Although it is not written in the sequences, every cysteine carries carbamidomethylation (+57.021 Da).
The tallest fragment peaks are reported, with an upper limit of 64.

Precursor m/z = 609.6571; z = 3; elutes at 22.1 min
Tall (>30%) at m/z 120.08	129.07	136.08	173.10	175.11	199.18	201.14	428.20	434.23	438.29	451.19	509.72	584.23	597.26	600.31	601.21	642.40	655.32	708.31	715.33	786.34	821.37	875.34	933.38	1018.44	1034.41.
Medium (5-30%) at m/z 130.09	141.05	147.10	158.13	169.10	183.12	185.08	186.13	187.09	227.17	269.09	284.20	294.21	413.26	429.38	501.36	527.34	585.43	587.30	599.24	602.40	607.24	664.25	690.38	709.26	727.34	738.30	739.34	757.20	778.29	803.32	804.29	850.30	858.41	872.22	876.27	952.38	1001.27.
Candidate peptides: {"ALVHGETLMPNNVIYR": 0.99}
Mods: none
Calculated monoisotopic mass: 1825.9509 Da
Precursor mass error: -0.8 ppm
Backbone bonds with an ion: 10 of 15
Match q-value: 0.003
Neutral mass: 1825.949 Da
Stretches of unproven order: A1-L2, H4-E6, N12-V13, I14-Y15
Annotated peaks: 136.08 Y immonium | 175.11 y1 | 185.08 b2 | 284.20 b3 | 438.29 y7++ | 451.19 y3 | 607.24 b6 | 664.25 y5 | 690.38 b7-H2O | 708.31 b7 | 709.26 b7 isotope | 778.29 y6 | 821.37 b8 | 858.41 y7-NH3 | 875.34 y7 | 876.27 y7 isotope | 952.38 b9

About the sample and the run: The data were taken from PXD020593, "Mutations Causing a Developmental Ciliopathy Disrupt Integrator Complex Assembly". Species in the dataset: Drosophila melanogaster and Homo sapiens. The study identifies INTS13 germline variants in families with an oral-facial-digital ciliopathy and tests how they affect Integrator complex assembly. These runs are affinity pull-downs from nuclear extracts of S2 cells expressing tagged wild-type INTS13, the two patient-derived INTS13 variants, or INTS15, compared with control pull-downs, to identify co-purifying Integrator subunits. Digestion protease: trypsin. Which instrument? Orbitrap Fusion. Low-resolution MS/MS; allow 0.5 m/z on fragment masses.